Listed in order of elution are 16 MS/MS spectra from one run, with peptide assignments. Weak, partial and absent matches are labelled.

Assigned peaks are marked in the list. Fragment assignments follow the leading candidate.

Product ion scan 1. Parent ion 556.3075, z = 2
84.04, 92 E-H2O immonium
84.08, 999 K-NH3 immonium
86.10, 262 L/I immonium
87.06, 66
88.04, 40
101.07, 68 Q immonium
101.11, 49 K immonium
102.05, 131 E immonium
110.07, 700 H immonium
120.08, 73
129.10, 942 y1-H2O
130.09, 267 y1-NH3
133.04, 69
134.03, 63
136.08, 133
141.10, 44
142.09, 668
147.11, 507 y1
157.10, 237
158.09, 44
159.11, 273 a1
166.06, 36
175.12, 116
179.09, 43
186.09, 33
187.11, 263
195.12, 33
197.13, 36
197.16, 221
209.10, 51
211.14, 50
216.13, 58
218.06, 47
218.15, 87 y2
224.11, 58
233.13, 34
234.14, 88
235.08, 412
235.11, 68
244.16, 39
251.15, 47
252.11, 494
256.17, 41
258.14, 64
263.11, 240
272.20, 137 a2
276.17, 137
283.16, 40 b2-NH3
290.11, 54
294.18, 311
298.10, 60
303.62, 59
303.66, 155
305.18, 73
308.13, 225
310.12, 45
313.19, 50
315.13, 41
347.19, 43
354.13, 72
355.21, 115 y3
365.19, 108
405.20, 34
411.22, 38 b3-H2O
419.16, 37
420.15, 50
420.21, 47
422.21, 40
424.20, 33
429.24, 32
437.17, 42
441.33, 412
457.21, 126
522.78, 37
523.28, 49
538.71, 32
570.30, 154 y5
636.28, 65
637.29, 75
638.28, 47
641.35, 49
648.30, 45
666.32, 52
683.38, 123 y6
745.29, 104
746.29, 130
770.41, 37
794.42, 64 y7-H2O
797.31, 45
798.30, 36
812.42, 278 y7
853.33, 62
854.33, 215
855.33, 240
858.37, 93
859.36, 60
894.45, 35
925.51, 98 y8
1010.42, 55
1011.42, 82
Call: K[Carboxymethyl]IEISQHAK [likely, 75%]; alternatively something unlisted [long shot, 25%]

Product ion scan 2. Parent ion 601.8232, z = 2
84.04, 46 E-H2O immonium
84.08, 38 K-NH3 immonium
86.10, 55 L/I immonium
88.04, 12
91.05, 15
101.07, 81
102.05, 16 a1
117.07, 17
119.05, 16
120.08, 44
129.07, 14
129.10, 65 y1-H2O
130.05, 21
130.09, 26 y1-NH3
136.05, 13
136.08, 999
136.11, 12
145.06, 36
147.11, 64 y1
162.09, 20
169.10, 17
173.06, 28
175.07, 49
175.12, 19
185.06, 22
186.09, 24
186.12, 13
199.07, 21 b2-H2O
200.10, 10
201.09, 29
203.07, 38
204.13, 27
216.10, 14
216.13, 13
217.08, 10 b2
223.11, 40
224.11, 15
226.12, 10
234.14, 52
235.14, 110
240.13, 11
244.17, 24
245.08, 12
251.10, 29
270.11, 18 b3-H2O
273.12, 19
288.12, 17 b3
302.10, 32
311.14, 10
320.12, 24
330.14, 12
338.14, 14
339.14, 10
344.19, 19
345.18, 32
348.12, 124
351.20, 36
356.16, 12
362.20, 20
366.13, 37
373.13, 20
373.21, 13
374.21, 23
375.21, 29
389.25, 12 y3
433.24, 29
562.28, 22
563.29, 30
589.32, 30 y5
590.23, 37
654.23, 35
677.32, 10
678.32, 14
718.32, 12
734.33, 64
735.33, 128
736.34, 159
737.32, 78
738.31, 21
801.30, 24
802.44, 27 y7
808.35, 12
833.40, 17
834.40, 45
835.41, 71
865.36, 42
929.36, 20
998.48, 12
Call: ESAINVAEGK[Carbamidomethyl]K [toss-up, 40%]; alternatively EALERLEQSK [long shot, 15%]; alternatively something unlisted [toss-up, 45%]

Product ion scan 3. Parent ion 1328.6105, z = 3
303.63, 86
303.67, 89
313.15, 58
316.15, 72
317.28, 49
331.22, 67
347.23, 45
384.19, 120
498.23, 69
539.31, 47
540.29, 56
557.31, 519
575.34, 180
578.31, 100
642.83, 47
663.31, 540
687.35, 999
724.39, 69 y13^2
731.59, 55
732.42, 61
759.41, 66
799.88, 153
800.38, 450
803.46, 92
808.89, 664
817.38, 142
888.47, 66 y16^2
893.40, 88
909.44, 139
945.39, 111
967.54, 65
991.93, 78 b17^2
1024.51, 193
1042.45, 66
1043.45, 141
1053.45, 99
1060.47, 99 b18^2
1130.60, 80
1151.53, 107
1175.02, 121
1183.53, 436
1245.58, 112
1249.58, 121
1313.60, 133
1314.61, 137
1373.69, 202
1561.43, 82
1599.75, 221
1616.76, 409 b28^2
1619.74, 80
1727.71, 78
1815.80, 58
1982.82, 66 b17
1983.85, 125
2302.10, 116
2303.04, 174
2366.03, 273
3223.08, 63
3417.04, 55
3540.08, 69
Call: SFSHMLSLPC[Carbamidomethyl]AFYDDPNHSATRLSNRLNTDSSNVK with an M+2 precursor [long shot, 30%]; alternatively SFSHMLSLPC[Carbamidomethyl]AFYDDPN[Deamidated]HSATRLSNRLNTDSSNVK with an M+1 precursor [long shot, 10%]; alternatively SFSHMLSLPC[Carbamidomethyl]AFYDDPNHSATRLSNRLNTDSSN[Deamidated]VK with an M+1 precursor [long shot, 5%]; alternatively ITNM[Oxidation]RLYPYYDQYGRPSGSQTDSHRPAYDSSGRK with an M+1 precursor [long shot, 5%]; alternatively something unlisted [toss-up, 50%]

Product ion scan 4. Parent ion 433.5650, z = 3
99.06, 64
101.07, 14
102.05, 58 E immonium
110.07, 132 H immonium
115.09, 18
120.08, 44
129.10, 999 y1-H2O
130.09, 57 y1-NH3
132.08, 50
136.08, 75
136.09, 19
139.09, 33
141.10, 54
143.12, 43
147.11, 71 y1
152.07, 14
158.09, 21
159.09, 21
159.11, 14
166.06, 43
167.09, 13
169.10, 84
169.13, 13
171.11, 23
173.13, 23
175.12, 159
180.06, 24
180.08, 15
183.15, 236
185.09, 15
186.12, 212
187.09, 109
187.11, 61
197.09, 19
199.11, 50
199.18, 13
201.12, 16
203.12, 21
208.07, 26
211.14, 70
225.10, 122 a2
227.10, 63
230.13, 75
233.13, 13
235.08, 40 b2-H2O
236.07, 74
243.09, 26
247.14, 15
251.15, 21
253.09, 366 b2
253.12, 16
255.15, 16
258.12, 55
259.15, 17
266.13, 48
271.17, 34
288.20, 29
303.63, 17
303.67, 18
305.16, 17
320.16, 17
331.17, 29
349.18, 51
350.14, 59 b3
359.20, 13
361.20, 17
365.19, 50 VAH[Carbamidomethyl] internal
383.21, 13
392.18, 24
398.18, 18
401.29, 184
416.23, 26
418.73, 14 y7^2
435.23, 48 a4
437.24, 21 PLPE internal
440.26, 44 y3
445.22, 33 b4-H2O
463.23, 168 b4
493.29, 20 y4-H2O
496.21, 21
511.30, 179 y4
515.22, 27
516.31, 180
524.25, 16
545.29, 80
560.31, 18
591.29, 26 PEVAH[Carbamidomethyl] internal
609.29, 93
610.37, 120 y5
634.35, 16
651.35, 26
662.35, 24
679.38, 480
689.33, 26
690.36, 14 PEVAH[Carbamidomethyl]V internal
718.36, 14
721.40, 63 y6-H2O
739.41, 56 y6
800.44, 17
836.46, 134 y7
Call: DHPLPEVAH[Carbamidomethyl]VK [likely, 70%]; alternatively something unlisted [long shot, 30%]

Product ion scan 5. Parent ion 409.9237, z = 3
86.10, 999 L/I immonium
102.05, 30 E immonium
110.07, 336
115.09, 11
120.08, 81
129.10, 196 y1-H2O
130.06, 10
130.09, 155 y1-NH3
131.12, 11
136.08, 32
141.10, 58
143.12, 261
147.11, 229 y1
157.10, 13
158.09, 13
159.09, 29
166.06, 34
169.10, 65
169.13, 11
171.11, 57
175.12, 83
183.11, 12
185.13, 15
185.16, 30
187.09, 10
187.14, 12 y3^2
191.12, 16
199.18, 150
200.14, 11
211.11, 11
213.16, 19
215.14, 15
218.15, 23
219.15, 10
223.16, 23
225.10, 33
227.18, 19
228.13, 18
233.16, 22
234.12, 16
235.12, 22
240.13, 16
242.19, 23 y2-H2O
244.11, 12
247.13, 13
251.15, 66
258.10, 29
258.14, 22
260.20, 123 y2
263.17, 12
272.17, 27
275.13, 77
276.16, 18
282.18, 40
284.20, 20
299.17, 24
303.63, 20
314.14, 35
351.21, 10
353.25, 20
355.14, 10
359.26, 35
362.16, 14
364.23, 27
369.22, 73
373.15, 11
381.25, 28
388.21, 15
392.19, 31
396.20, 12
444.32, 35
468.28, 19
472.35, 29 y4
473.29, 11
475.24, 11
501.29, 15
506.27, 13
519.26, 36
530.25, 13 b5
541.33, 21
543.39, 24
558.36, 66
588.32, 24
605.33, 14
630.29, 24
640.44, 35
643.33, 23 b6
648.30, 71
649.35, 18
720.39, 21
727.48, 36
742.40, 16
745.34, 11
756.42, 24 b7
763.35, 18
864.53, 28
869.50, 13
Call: TALEN[Deamidated]LIVLLK [very likely, 95%]
Formula: C57H102N12O17
Calculated monoisotopic mass: 1226.7486 Da
Share of listed intensity explained: 39%
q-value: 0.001
Protein's organism: Homo sapiens
Residues whose order the peaks leave open: T1-N5

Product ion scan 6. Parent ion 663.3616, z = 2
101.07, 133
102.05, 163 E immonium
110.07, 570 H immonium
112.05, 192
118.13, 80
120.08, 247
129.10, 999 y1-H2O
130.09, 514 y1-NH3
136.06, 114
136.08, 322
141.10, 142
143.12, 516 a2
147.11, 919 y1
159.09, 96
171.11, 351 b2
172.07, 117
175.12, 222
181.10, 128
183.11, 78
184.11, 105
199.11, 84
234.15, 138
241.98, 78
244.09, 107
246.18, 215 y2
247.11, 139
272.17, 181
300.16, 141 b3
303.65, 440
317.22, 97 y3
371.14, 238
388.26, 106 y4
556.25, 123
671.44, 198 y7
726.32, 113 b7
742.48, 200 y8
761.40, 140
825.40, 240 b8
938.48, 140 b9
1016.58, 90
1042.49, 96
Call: AVEM[Oxidation]HAAVIAAVK [near certain, 99%]
Formula: C58H100N16O17S
Calculated monoisotopic mass: 1324.7173 Da
Share of listed intensity explained: 59%
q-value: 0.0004
Protein's organism: Homo sapiens
Residues whose order the peaks leave open: A1-V2, M4-H5

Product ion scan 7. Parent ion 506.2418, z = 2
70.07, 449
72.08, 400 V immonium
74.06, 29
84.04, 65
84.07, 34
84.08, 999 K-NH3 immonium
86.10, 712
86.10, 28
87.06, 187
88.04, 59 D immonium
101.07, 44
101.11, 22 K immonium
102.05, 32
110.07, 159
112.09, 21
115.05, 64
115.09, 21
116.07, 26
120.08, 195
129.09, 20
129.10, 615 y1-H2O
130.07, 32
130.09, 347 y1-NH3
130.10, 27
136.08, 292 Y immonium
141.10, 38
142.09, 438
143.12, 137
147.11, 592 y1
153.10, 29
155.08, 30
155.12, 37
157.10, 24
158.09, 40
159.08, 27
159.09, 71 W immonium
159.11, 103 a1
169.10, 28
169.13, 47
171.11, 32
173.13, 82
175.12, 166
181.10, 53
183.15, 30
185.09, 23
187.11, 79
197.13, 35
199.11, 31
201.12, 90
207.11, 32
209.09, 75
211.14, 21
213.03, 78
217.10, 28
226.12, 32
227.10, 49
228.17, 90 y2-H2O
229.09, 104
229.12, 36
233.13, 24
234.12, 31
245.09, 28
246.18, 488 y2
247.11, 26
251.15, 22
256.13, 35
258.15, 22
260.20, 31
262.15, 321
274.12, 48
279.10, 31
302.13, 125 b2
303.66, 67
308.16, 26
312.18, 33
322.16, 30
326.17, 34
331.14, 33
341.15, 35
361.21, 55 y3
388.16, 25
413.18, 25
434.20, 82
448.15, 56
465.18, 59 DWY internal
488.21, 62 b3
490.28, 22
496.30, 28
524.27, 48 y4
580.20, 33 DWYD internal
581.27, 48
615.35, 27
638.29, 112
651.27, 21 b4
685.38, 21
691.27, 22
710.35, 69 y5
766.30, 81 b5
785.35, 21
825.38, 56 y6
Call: K[Carboxymethyl]DWYDVK [likely, 75%]; alternatively something unlisted [long shot, 25%]

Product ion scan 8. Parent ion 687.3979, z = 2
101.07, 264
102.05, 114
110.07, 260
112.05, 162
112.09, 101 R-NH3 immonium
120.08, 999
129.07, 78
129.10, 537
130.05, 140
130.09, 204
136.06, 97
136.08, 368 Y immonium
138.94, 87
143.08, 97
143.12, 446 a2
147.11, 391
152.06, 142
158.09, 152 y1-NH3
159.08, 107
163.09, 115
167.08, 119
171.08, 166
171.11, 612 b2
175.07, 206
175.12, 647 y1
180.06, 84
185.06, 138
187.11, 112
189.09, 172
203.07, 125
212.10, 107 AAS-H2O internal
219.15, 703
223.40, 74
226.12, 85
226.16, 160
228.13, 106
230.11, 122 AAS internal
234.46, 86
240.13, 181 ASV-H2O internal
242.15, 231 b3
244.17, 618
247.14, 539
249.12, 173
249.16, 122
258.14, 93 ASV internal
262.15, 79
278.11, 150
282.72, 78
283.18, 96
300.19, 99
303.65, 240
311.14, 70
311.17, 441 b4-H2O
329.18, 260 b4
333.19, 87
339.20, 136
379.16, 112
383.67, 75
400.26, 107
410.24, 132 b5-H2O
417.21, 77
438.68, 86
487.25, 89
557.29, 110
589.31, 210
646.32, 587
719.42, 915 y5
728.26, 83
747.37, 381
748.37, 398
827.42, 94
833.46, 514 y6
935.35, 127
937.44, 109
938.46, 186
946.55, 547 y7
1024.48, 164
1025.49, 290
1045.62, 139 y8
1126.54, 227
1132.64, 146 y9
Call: VAASVLNPYVK[Carbamidomethyl]R [likely, 70%]; alternatively something unlisted [long shot, 30%]

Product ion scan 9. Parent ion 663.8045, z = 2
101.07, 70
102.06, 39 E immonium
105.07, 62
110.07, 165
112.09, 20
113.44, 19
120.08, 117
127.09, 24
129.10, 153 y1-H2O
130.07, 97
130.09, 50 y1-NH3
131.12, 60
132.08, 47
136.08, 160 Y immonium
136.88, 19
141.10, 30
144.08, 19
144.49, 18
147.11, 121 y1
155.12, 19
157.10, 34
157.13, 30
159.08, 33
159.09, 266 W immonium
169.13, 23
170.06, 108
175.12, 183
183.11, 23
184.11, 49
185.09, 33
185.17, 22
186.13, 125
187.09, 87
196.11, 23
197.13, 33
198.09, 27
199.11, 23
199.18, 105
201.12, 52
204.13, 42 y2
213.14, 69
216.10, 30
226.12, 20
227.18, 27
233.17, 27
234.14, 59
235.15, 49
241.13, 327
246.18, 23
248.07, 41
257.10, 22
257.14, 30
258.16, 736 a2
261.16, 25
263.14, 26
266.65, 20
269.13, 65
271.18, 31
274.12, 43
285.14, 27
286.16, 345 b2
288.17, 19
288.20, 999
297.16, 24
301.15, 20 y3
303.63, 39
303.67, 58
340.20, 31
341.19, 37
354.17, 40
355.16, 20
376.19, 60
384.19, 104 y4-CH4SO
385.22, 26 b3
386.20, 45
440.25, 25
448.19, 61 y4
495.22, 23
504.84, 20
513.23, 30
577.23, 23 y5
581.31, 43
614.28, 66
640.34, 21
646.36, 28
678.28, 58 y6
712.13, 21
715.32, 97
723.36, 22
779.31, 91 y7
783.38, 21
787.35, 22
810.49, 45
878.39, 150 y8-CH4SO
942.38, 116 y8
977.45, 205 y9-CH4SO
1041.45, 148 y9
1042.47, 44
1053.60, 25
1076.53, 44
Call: WVVYTTEM[Oxidation]N[Ammonia-loss]GK [likely, 75%]; alternatively something unlisted [long shot, 25%]

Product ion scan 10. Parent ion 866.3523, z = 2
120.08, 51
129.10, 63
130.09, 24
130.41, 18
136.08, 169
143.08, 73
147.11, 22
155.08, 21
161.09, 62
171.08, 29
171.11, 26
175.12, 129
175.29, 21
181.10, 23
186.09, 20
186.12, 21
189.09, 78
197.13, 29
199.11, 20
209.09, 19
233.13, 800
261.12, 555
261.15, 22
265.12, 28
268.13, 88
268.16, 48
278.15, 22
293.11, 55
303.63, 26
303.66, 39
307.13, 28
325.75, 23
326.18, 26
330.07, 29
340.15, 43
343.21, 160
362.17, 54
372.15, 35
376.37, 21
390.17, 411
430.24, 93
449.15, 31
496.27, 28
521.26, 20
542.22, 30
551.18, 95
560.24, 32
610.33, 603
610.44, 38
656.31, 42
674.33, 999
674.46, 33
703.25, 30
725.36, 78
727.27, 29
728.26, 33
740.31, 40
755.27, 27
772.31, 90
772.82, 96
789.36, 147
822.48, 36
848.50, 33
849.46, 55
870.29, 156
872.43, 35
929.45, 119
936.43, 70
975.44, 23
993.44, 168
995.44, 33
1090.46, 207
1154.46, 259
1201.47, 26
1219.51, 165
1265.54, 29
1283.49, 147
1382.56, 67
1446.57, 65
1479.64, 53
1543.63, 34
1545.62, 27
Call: no peptide assigned

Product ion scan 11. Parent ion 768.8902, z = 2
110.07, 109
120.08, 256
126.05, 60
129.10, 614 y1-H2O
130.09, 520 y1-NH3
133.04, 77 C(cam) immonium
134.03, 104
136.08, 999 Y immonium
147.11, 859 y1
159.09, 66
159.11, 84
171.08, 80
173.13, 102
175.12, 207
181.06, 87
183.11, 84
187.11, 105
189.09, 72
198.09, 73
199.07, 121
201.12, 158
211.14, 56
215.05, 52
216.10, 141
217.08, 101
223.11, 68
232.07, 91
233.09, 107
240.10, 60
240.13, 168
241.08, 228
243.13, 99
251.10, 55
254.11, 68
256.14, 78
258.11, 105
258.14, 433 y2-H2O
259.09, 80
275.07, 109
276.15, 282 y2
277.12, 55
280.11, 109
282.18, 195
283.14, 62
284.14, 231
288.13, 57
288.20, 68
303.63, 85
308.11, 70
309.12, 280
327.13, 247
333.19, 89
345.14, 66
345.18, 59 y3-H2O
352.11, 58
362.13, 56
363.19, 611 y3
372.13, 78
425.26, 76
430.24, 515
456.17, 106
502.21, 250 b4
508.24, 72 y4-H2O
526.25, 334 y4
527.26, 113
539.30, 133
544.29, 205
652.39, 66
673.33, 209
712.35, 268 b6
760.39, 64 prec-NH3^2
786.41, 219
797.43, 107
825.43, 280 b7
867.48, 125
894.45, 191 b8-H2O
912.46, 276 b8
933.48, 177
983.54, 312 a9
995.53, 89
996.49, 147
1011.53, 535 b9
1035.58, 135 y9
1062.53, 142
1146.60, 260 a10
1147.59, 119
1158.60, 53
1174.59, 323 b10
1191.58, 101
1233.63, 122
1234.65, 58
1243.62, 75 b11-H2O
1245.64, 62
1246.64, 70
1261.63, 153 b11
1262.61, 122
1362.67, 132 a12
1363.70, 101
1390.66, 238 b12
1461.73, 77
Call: [Carbamyl]-AC[Carbamidomethyl]ARPLISVYSEK [toss-up, 40%]; alternatively something unlisted [toss-up, 60%]

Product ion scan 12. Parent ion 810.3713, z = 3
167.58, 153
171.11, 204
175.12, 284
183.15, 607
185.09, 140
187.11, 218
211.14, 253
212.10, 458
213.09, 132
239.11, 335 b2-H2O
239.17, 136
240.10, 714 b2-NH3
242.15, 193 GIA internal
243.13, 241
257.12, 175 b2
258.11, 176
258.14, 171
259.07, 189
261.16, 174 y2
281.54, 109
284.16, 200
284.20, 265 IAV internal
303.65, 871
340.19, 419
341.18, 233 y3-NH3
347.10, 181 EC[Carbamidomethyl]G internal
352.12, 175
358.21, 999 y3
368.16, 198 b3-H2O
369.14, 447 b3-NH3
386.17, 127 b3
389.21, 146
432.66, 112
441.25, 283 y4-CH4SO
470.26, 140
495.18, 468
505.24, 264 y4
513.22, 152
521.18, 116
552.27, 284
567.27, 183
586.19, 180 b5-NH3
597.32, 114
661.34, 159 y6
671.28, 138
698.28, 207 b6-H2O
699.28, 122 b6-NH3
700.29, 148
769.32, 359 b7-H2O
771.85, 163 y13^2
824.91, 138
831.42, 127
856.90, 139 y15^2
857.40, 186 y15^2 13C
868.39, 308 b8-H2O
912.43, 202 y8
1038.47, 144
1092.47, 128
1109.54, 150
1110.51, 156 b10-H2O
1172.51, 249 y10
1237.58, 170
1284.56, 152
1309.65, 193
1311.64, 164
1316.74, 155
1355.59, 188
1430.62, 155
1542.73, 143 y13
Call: QQEC[Carbamidomethyl]GIAVLEQMENHGVM[Oxidation]PNK with an M+1 precursor [near certain, 98%]
Formula: C99H162N30O35S3
Calculated monoisotopic mass: 2427.0981 Da
Share of listed intensity explained: 44%
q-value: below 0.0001
Protein's organism: Homo sapiens
Residues whose order the peaks leave open: C4-I6, A7-V8, L9-Q11, M12-E13, N14-H15, G16-V17, N20-K21

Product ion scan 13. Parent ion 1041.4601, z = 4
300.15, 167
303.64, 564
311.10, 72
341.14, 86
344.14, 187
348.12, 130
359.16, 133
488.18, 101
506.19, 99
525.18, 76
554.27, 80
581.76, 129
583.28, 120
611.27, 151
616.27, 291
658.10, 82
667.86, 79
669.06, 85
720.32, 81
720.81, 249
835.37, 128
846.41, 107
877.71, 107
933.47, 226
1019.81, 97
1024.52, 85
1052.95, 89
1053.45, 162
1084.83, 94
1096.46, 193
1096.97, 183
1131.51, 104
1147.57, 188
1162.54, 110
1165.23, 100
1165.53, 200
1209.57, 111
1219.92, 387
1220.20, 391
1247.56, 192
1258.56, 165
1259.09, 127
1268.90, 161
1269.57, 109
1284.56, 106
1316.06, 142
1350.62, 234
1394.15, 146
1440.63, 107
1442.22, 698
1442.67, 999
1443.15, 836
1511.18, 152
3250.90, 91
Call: no peptide assigned

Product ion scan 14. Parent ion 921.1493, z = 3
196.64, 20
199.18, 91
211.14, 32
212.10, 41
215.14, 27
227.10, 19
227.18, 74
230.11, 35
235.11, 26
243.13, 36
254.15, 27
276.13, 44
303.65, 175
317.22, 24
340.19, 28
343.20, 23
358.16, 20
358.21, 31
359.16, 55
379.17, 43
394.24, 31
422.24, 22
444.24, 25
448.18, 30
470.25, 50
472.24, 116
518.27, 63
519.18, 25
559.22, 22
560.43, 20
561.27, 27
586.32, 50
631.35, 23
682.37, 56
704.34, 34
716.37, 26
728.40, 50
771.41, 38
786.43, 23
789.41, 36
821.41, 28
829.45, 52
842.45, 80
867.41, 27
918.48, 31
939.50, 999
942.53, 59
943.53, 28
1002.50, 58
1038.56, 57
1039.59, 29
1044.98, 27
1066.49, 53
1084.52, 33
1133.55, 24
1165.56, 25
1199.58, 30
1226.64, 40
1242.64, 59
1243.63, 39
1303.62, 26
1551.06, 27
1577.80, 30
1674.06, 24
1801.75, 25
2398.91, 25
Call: none found

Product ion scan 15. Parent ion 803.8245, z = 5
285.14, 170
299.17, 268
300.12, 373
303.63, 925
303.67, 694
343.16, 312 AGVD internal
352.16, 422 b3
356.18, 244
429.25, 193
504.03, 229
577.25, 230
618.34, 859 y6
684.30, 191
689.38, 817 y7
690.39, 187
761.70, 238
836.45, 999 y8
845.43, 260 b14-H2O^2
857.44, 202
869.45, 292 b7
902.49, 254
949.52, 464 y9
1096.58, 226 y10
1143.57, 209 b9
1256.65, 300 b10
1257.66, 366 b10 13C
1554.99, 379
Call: DHVYLQLHHLPPEQLATRLPGISETAM[Oxidation]IFAGVDVTK with an M+2 precursor [very likely, 85%]; alternatively something unlisted [long shot, 15%]
Formula: C181H286N48O53S
Calculated monoisotopic mass: 4012.0881 Da
Share of listed intensity explained: 54%
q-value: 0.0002
Protein's organism: Homo sapiens
Residues whose order the peaks leave open: D1-V3, Y4-L7, P11-A26, G31-K36

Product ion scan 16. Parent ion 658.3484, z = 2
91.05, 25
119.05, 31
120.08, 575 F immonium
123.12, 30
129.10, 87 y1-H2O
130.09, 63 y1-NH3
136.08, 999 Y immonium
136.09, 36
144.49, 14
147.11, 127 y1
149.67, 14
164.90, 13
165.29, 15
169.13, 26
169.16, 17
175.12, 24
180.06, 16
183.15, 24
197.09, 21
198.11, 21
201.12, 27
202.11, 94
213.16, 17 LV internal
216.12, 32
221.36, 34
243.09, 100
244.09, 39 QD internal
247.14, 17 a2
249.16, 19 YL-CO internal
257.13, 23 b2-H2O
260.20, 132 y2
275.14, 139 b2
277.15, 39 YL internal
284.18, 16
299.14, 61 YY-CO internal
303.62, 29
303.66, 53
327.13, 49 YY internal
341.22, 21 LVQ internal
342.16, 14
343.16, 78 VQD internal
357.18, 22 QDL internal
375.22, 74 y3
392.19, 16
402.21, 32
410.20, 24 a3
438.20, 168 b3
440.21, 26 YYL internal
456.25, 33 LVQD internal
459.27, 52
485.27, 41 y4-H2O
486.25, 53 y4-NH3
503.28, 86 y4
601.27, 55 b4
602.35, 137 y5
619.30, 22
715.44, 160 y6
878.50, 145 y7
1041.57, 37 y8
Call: [Formyl]-VFYYLVQDLK [very likely, 90%]
Formula: C65H94N12O17
Calculated monoisotopic mass: 1314.6860 Da
Share of listed intensity explained: 81%
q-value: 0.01
Residues whose order the peaks leave open: V1-F2

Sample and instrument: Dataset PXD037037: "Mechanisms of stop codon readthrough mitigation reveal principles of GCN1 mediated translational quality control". The study's record names Caenorhabditis elegans and Homo sapiens. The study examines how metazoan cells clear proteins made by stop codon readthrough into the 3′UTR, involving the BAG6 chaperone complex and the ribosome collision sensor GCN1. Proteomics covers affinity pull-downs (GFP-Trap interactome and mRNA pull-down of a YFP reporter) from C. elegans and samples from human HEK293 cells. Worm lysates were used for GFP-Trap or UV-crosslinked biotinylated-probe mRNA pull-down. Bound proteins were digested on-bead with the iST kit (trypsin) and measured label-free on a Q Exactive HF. The proteins underwent trypsin digestion. The measurements used Q Exactive HF as the mass spectrometer and HCD for fragmentation.